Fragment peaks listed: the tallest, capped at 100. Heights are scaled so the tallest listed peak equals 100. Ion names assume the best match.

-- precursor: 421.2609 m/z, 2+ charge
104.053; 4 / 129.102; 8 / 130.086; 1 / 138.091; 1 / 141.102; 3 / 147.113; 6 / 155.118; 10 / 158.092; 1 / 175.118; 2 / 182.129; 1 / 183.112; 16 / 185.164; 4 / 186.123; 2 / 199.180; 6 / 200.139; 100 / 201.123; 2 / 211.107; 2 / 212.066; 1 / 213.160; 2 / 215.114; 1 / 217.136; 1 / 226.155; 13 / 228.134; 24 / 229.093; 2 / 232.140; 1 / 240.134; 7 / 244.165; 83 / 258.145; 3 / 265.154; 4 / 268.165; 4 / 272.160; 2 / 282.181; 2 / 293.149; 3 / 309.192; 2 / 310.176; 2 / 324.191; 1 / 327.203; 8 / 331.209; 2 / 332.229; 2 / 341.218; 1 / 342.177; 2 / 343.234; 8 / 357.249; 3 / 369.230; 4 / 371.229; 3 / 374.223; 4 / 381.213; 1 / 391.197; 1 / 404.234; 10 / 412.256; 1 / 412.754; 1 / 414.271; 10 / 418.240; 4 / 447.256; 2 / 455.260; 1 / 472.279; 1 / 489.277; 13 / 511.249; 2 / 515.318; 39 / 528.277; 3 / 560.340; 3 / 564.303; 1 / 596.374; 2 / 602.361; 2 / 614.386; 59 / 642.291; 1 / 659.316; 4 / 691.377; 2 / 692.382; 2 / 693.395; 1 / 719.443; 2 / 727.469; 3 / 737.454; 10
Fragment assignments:
* 147.113 = y1 +K
* 244.165 = y2 +P
* 357.249 = y3 +L
* 414.271 = y4 +G
* 515.318 = y5 +T
* 614.386 = y6 +V
* 727.469 = y7 +L
* 228.134 = b2 +NL
* 327.203 = b3 +V
* 129.102 = y1-18
* 130.086 = y1-17
* 226.155 = y2-18
* 596.374 = y6-18
* 211.107 = b2-17
* 309.192 = b3-18
* 310.176 = b3-17
* 200.139 = a2
* 412.256 = prec-18(2+)
* 183.112 = int VT-18
* 185.164 = int LV-28
* 201.123 = int VT
* 213.160 = int LV
* 240.134 = int VTG-18
* 258.145 = int VTG
* 268.165 = int GLP
* 272.160 = int TGL
* 371.229 = int LVTG
* 412.754 = prec-18(2+) M+1
Hits: {"NLVTGLPK": "high"}
PTMs: none; Formula: C38H68N10O11; Mass error: +0.4 ppm; Backbone bonds with an ion: 7 of 7; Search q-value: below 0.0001; Observed mass: 840.507 Da

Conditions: Sample details: material: cell lysate; treatment: vehicle (DMSO); time: 4 h. Proteolysis: trypsin. The instrument in this experiment was Orbitrap Fusion.